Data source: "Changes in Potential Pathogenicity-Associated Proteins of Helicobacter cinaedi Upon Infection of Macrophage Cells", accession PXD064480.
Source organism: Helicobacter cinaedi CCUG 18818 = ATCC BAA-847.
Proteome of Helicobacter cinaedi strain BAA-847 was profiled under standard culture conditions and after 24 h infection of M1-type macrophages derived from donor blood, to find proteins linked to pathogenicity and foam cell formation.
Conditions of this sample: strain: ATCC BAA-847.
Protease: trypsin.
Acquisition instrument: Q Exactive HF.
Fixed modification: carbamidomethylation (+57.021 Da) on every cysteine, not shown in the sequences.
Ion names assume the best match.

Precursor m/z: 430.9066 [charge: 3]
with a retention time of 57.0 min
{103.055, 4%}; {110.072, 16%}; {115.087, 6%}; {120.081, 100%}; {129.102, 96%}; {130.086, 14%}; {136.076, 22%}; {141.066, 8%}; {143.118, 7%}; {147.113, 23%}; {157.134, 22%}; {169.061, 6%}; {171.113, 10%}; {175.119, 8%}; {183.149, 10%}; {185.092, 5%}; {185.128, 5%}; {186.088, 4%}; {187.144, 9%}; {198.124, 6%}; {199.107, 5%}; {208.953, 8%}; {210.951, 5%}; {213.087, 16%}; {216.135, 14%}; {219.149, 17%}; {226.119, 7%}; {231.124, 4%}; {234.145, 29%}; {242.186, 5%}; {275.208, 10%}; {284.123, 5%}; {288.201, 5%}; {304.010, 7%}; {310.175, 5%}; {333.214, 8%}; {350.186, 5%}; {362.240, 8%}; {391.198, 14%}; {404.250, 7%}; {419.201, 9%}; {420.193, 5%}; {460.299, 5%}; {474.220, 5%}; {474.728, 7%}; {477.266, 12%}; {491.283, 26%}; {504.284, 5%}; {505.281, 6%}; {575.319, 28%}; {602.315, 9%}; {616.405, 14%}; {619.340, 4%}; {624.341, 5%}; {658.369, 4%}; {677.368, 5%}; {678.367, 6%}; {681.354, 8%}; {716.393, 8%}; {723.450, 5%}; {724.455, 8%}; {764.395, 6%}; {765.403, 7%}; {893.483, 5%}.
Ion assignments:
y1: 147.113
y2: 234.145
y3: 333.214
y4: 404.250
y5: 491.283
y6: 619.340
y6^2+: 310.175
y7: 716.393
b2: 185.128
b5: 575.319
y1-18: 129.102
y1-17: 130.086
y2-18: 216.135
y6-17: 602.315
y7-17^2+: 350.186
a2: 157.134
int. AV-28: 143.118
int. AV: 171.113
int. DP-28: 185.092
int. PQ-28: 198.124
int. DP: 213.087
int. PQ: 226.119
int. LK: 242.186
int. KFD: 391.198
int. LKFD: 504.284
F immonium: 120.081
First choice: ALKFDPQSAVSK (prob. 0.90)
PTMs: none | Calculated monoisotopic mass: 1289.6980 Da